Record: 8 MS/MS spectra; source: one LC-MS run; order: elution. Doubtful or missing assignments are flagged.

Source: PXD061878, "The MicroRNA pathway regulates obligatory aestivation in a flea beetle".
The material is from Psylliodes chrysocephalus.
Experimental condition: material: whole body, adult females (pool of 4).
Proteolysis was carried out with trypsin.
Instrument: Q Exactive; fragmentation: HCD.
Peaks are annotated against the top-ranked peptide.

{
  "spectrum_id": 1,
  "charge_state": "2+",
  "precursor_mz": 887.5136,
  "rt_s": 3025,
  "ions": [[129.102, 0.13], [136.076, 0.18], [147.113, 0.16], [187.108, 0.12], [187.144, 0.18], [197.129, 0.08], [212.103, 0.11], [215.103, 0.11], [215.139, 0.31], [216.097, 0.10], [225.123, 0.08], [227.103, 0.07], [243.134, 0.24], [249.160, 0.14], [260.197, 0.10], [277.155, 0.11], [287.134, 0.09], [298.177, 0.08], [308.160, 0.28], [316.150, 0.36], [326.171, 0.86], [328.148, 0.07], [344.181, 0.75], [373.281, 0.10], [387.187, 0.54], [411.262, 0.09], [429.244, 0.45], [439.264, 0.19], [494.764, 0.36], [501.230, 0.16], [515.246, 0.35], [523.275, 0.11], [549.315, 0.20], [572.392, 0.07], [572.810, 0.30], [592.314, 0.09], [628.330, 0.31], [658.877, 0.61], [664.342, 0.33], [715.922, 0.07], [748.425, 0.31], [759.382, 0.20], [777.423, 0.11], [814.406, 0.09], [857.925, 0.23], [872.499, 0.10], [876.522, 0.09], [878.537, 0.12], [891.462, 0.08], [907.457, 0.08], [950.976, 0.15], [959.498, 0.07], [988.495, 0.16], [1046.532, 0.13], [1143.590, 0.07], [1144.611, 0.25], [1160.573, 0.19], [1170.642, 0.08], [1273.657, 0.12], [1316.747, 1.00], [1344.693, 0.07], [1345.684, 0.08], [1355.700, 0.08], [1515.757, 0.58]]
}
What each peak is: 147.113 = y1 | 748.425 = y6 | 876.522 = y7 | 1316.747 = y11 | 658.877 = y11(2+) | 243.134 = b2 | 344.181 = b3 | 129.102 = y1-18 | 225.123 = b2-18 | 326.171 = b3-18 | 215.139 = a2 | 328.148 = internal PET | 136.076 = Y immonium
Call: EITIPETIKPVIYEK via the M+1 peak
ID confidence: moderate

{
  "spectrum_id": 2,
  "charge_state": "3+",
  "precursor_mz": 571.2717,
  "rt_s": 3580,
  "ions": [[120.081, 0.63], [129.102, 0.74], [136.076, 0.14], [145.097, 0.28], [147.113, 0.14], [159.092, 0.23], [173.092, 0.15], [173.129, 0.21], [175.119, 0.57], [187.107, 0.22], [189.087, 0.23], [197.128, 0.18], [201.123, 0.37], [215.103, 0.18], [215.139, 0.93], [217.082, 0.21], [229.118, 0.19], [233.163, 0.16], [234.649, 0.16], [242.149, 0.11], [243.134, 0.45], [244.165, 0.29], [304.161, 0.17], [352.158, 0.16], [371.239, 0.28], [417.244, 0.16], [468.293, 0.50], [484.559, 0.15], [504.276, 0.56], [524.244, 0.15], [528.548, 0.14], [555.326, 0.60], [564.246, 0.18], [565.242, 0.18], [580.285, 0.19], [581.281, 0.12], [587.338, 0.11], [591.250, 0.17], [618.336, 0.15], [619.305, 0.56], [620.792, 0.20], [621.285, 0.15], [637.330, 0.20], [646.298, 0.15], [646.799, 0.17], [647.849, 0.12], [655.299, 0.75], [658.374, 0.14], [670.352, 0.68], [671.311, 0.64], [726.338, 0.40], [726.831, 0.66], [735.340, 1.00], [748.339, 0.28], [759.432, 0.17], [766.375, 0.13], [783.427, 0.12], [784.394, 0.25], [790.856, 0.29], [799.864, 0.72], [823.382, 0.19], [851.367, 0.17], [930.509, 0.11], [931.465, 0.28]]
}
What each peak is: 175.119 = y1 | 304.161 = y2 | 417.244 = y3 | 504.276 = y4 | 619.305 = y5 | 748.339 = y6 | 564.246 = y9(2+) | 620.792 = y10(2+) | 671.311 = y11(2+) | 735.340 = y12(2+) | 799.864 = y13(2+) | 243.134 = b2 | 851.367 = b7 | 726.338 = y12-18(2+) | 726.831 = y12-17(2+) | 790.856 = y13-18(2+) | 215.139 = a2 | 823.382 = a7 | 173.129 = internal SL-28 | 201.123 = internal SL
Call: LEQTLDELEDSLER, carrying a sodium ion in place of a proton (+21.982 Da) at an undetermined site
ID confidence: high
Protein match: Myosin heavy chain, muscle (PSYICH_LOCUS1747, A0A9P0CBR1)
Location: 1024-1037
Organism: Psylliodes chrysocephalus

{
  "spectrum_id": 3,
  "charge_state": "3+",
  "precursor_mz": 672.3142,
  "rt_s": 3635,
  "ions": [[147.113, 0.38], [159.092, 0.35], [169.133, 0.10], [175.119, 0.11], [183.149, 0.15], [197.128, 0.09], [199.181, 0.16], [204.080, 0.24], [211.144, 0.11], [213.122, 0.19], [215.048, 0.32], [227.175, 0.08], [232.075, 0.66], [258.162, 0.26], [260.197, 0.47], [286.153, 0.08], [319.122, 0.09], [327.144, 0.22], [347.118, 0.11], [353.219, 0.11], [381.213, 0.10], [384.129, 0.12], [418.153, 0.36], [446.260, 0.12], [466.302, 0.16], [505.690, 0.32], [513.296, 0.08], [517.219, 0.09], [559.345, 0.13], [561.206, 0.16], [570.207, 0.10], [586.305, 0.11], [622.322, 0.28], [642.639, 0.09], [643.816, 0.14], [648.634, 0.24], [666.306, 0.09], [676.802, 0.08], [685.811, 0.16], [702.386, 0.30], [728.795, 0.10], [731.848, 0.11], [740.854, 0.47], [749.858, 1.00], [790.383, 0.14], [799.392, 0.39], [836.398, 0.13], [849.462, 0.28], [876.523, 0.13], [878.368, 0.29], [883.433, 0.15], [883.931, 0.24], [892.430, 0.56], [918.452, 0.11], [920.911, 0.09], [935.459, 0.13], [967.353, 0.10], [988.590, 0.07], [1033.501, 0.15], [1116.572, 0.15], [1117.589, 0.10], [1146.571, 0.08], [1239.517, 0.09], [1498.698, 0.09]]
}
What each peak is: 147.113 = y1 | 260.197 = y2 | 446.260 = y4 | 559.345 = y5 | 876.523 = y8 | 643.816 = y11(2+) | 1498.698 = y13 | 749.858 = y13(2+) | 799.392 = y14(2+) | 892.430 = y15(2+) | 648.634 = y16(3+) | 232.075 = b2 | 418.153 = b3 | 517.219 = b4 | 505.690 = b8(2+) | 570.207 = b9(2+) | 728.795 = b12(2+) | 878.368 = b15(2+) | 740.854 = y13-18(2+) | 790.383 = y14-18(2+) | 883.433 = y15-18(2+) | 561.206 = b9-18(2+) | 204.080 = a2 | 666.306 = precursor-18(3+) | 169.133 = internal VP-28 | 197.128 = internal VP | 199.181 = internal LL-28 | 227.175 = internal LL | 258.162 = internal WV-28 | 286.153 = internal WV | 319.122 = internal C[+57.0215]W-28 | 347.118 = internal C[+57.0215]W | 159.092 = W immonium | 883.931 = y15-18(2+)+i
Call: AC[+57.0215]WVPDDKEGFLLGEIK, carrying a calcium ion in place of two protons (+37.947 Da) at an undetermined site
ID confidence: high
Protein match: Myosin heavy chain, muscle (PSYICH_LOCUS1747, A0A9P0CBR1)
Location: 38-54
Organism: Psylliodes chrysocephalus

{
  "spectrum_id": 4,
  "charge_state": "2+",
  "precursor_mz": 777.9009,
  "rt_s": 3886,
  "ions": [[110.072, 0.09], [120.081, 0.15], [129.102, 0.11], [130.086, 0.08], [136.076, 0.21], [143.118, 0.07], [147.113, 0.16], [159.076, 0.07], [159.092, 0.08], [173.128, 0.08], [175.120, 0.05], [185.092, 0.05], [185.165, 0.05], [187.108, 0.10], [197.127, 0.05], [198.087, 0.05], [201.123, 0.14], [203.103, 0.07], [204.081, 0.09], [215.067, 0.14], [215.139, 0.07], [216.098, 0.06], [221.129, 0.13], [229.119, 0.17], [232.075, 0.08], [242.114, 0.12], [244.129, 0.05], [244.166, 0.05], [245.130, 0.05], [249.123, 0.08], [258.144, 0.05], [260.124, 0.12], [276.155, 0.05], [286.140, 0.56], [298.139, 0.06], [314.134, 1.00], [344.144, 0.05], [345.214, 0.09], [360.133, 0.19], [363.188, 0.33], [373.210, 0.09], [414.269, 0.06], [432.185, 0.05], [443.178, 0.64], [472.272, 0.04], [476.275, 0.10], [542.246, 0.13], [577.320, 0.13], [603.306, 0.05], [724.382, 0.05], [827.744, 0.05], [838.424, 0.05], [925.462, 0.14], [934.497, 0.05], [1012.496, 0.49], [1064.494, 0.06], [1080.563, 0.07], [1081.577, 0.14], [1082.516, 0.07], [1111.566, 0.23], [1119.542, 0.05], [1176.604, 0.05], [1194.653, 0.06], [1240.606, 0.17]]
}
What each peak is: 147.113 = y1 | 414.269 = y4 | 1080.563 = y10 | 232.075 = b2 | 360.133 = b3 | 129.102 = y1-18 | 130.086 = y1-17 | 204.081 = a2 | 120.081 = F immonium
Call: C[+57.0215]AQIFDSVAFGPLK via the M+2 peak
ID confidence: low

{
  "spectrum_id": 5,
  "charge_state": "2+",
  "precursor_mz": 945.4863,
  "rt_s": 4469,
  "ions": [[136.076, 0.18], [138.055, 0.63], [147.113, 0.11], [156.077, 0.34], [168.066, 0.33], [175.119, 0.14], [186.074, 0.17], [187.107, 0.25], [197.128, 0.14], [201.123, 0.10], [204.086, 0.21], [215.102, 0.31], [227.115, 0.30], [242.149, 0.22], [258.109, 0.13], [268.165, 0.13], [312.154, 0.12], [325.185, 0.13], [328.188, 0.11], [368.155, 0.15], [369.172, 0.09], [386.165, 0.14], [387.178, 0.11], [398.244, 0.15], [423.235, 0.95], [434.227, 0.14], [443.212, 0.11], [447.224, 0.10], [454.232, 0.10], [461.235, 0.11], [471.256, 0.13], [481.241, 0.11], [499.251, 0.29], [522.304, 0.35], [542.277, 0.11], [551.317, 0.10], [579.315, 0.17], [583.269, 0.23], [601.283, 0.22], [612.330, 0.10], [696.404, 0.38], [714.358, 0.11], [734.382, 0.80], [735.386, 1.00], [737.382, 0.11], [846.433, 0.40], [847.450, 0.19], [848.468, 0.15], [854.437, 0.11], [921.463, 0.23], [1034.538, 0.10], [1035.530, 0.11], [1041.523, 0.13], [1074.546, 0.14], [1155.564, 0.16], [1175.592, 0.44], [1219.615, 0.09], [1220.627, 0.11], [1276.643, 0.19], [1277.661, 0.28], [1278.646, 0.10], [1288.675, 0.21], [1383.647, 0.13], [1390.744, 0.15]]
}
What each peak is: 147.113 = y1 | 434.227 = y4 | 846.433 = y8 | 1074.546 = y10 | 1175.592 = y11 | 1288.675 = y12 | 215.102 = b2 | 328.188 = b3 | 443.212 = b4 | 601.283 = b6 | 583.269 = b6-18 | 187.107 = a2
Call: DVIDSAITEVGNLQDATK via the M+1 peak
ID confidence: high
Formula: C79H133N21O32
Protein match: Ankyrin-2 (PSYICH_LOCUS9290, A0A9P0CU19)
Location: 7479-7496
Organism: Psylliodes chrysocephalus

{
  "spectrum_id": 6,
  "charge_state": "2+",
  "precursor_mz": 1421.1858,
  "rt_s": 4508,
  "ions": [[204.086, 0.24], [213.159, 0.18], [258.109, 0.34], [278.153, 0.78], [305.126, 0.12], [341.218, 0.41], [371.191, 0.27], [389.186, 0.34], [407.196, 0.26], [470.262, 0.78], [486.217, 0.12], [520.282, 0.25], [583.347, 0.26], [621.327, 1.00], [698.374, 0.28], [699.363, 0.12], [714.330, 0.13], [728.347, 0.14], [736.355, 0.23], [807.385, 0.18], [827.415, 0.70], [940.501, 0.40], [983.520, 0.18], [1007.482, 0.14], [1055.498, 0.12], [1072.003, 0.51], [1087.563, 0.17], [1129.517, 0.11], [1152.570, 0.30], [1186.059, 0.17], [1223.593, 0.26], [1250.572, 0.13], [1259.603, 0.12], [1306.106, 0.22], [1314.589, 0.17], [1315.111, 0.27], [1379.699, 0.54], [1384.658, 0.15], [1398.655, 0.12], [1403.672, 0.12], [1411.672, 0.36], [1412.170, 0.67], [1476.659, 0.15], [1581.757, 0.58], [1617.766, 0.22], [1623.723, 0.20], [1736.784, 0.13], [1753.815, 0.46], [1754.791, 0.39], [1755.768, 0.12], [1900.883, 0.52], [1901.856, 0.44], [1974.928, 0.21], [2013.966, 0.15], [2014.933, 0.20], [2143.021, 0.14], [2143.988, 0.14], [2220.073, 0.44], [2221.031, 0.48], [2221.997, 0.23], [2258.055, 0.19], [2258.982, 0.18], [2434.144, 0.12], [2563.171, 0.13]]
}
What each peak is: 278.153 = y2 | 407.196 = y3 | 520.282 = y4 | 621.327 = y5 | 736.355 = y6 | 807.385 = y7 | 1055.498 = y9 | 1223.593 = y11 | 1379.699 = y12 | 1581.757 = y14 | 1753.815 = y16 | 1900.883 = y17 | 2013.966 = y18 | 1007.482 = y18(2+) | 2143.021 = y19 | 1072.003 = y19(2+) | 2258.055 = y20 | 1129.517 = y20(2+) | 1186.059 = y21(2+) | 1250.572 = y22(2+) | 1314.589 = y23(2+) | 213.159 = b2 | 341.218 = b3 | 470.262 = b4 | 583.347 = b5 | 698.374 = b6 | 827.415 = b7 | 940.501 = b8 | 1087.563 = b9 | 1259.603 = b11 | 1617.766 = b14 | 2220.073 = b20 | 2434.144 = b22 | 389.186 = y3-18 | 1736.784 = y16-17 | 1306.106 = y23-17(2+) | 1411.672 = precursor-18(2+) | 1412.170 = precursor-17(2+) | 258.109 = internal QE | 371.191 = internal IQE | 486.217 = internal QEID
Call: VIQEIDEIFGDSDRPATFADTLEMK via the M+1 peak
ID confidence: very high
Formula: C124H194N30O44S
Protein match: Cytochrome P450 (PSYICH_LOCUS5171, A0A9P0CLY5)
Location: 388-412
Organism: Psylliodes chrysocephalus

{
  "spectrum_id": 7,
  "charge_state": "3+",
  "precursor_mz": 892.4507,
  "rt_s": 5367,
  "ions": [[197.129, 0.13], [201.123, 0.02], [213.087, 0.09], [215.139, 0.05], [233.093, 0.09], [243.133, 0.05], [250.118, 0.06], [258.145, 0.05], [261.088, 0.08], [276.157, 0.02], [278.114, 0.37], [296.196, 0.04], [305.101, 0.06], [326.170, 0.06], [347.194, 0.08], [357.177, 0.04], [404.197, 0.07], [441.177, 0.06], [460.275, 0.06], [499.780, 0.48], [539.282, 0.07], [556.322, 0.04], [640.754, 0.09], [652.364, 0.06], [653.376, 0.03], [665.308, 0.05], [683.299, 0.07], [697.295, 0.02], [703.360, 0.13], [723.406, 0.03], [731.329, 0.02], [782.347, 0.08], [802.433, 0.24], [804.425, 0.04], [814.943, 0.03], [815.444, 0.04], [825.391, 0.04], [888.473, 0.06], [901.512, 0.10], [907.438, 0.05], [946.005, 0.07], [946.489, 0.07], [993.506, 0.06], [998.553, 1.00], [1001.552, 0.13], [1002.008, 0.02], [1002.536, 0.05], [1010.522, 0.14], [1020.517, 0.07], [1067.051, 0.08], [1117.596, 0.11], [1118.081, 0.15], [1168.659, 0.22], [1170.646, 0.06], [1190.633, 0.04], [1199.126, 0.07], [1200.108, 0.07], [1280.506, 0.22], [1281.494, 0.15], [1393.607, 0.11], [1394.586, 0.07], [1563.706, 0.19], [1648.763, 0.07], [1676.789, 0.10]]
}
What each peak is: no ion series assigned
Call: unknown

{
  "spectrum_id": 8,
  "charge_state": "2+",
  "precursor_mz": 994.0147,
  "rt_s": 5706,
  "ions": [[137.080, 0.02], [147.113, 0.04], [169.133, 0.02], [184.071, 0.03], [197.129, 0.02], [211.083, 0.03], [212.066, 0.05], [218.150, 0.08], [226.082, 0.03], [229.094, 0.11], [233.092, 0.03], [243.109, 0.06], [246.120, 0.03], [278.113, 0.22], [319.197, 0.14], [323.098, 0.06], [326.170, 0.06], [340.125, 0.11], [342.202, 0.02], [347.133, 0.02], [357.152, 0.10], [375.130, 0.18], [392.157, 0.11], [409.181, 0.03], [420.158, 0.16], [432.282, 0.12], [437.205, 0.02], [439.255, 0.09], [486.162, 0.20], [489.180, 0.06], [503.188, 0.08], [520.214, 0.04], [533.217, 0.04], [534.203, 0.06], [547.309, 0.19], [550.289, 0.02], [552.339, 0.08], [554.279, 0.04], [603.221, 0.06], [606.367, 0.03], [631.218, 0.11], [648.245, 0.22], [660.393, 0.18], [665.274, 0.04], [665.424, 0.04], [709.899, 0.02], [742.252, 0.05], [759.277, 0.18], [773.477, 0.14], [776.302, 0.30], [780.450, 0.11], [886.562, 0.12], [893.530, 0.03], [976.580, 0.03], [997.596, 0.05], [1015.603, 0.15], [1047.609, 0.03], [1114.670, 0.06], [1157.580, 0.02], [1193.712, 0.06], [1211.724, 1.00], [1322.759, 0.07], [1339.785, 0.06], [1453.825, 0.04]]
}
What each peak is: 147.113 = y1 | 218.150 = y2 | 319.197 = y3 | 432.282 = y4 | 547.309 = y5 | 660.393 = y6 | 773.477 = y7 | 886.562 = y8 | 1015.603 = y9 | 1114.670 = y10 | 1211.724 = y11 | 606.367 = y11(2+) | 1339.785 = y12 | 1453.825 = y13 | 420.158 = b3 | 534.203 = b4 | 648.245 = b5 | 776.302 = b6 | 997.596 = y9-18 | 1193.712 = y11-18 | 1322.759 = y12-17 | 631.218 = b5-17 | 759.277 = b6-17 | 169.133 = internal PV-28 | 197.129 = internal PV | 229.094 = internal NN | 243.109 = internal NQ | 278.113 = internal YN | 326.170 = internal PVE | 342.202 = internal VEL | 357.152 = internal NNQ | 392.157 = internal YNN | 439.255 = internal PVEL | 520.214 = internal YNNQ | 552.339 = internal PVELL | 665.424 = internal PVELLL
Call: C[+39.9949]IYNNQPVELLLDLTAK
ID confidence: moderate